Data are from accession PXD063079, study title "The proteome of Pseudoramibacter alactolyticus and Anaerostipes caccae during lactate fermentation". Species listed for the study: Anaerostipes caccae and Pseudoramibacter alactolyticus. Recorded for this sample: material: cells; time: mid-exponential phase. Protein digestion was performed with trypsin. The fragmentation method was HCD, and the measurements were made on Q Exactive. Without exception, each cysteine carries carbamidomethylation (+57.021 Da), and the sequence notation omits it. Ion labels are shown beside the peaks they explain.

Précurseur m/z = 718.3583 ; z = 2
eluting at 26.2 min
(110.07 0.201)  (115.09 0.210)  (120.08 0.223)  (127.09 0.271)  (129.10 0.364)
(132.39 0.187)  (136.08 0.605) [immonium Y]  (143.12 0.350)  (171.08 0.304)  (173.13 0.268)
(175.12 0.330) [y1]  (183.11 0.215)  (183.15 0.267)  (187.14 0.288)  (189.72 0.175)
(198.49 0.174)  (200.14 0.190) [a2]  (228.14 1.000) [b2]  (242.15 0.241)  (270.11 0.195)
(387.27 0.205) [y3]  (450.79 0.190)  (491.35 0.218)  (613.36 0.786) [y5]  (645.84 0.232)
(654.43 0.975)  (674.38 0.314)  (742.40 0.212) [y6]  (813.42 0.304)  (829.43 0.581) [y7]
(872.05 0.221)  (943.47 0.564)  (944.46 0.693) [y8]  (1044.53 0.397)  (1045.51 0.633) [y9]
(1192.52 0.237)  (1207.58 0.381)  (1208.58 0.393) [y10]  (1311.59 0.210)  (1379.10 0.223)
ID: LNYTN[Deamidated]SEPEVIR, 98%
Calculated monoisotopic mass: 1434.6991 Da | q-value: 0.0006 | Neutral mass: 1434.702 Da | Order not shown by the fragments: L1-N2, P8-E9, V10-I11